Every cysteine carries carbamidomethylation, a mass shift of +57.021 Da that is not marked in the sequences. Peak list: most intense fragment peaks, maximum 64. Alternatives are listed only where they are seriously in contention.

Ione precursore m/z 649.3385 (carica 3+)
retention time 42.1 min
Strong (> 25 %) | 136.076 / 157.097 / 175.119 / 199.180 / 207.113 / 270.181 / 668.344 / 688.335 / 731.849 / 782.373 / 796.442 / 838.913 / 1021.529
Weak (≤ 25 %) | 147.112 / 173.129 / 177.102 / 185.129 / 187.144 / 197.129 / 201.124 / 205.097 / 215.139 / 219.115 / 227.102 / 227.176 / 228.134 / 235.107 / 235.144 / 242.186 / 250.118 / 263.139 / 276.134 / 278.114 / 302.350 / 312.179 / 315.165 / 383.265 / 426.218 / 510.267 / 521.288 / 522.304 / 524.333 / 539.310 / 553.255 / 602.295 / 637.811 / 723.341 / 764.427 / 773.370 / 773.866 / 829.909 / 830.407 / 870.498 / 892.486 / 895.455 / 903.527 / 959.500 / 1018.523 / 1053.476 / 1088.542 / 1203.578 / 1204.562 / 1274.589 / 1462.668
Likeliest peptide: [Carbamyl]-LIITSTADEYKEINHR (70%); [Carbamyl]-LLITSTADEYKEINHR (20%)
The I/L forms fit the peaks equally well.
Fragment ions under the best match: 175.119 [y1+]; 312.179 [y2+]; 426.218 [y3+]; 539.310 [y4+]; 668.344 [y5+]; 796.442 [y6+]; 959.500 [y7+]; 1088.542 [y8+]; 1203.578 [y9+]; 602.295 [y9++]; 637.811 [y10++]; 688.335 [y11++]; 1462.668 [y12+]; 731.849 [y12++]; 782.373 [y13++]; 838.913 [y14++]; 895.455 [y15++]; 157.097 [b1+]; 270.181 [b2+]; 383.265 [b3+]; 205.097 [y3-NH3++]; 723.341 [y12-NH3++]; 773.370 [y13-H2O++]; 773.866 [y13-NH3++]; 829.909 [y14-H2O++]; 830.407 [y14-NH3++]; 242.186 [a2+]; 187.144 [internal IT-CO]; 197.129 [internal IT-H2O]; 199.180 [internal II-CO]; 215.139 [internal IT]; 227.176 [internal II]; 228.134 [internal IN]; 136.076 [imm Y]

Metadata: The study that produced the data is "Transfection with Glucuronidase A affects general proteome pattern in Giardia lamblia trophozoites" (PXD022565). Organism(s): Giardia duodenalis assemblage B. Sample details: strain: WBC6; material: trophozoites; genotype: wild type (untransfected); medium: modified TYI-S-33. Proteolysis: trypsin. For these measurements the instrument was Q Exactive HF and fragmentation was done by HCD.